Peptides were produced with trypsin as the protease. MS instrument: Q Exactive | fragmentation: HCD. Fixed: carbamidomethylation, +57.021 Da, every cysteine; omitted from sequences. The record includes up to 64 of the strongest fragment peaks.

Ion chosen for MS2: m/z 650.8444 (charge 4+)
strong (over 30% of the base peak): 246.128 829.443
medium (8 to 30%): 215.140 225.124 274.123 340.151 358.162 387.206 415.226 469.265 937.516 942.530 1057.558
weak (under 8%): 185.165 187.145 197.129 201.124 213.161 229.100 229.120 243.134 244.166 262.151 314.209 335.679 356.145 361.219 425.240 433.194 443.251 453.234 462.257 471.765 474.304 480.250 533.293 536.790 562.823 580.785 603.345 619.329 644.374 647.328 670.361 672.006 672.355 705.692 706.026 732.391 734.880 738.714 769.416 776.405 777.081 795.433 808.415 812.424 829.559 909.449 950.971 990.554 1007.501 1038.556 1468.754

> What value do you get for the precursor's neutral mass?
2599.348 Da, i.e. (m/z − 1.00728) × 4.

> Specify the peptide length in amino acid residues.
The peptide has 24 residues.

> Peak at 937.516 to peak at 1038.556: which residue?
The two peaks differ by 101.040; this matches threonine (T), residue mass 101.048.

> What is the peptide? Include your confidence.
* CLLVTLASHHPADFTPAVHASLDK	0.99

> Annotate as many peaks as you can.
m/z 246.128: a2
m/z 274.123: b2
m/z 314.209: int LVT
m/z 335.679: y6++
m/z 387.206: b3
m/z 433.194: int ASHH
m/z 462.257: y4
m/z 469.265: y9++
m/z 533.293: y5
m/z 670.361: y6
m/z 672.006: y19+++
m/z 705.692: y20+++
m/z 734.880: y14++
m/z 738.714: y21+++
m/z 769.416: y7
m/z 776.405: y22+++
m/z 937.516: y9
m/z 950.971: y18++
m/z 1007.501: y19++
m/z 1038.556: y10
m/z 1468.754: y14

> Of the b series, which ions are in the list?
b2 and b3.

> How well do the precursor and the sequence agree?
The m/z calculates to 650.8377, so the error is +10.3 ppm.